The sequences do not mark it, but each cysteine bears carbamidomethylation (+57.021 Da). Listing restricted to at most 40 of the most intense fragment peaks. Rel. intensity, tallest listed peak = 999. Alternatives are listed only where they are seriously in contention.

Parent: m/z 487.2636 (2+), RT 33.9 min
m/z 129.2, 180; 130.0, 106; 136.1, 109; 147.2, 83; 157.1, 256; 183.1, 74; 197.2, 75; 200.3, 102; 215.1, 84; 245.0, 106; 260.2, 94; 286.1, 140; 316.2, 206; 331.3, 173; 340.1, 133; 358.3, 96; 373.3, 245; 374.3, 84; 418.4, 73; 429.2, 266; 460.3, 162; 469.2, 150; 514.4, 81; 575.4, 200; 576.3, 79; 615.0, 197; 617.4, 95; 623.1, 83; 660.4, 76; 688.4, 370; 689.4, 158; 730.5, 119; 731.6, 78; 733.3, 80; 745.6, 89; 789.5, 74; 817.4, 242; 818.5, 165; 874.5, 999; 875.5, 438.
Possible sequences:
#1 VGEIDEAIK (0.98)
Modifications: none | Calculated mass: 972.5128 Da | Precursor error: -0.1 ppm | Backbone bonds with an ion: 8 of 8 | Neutral mass: 972.513 Da | Stretches of unproven order: none
Fragment matches: a(2) or y(1)-H2O at 129.2, y(1) at 147.2, b(2) at 157.1, y(2) at 260.2, b(3) at 286.1, y(3) at 331.3, y(4) at 460.3, y(5) at 575.4, y(5) iso1 at 576.3, y(6) at 688.4, y(6) iso1 at 689.4, y(7) at 817.4, y(7) iso1 at 818.5, y(8) at 874.5, y(8) iso1 at 875.5

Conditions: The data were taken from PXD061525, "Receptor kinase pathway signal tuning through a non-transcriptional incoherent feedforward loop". Species: Arabidopsis thaliana. The peptides result from digestion with trypsin. Spectra were acquired on Orbitrap Fusion. Fragment masses are of low resolution, good to about 0.5 m/z.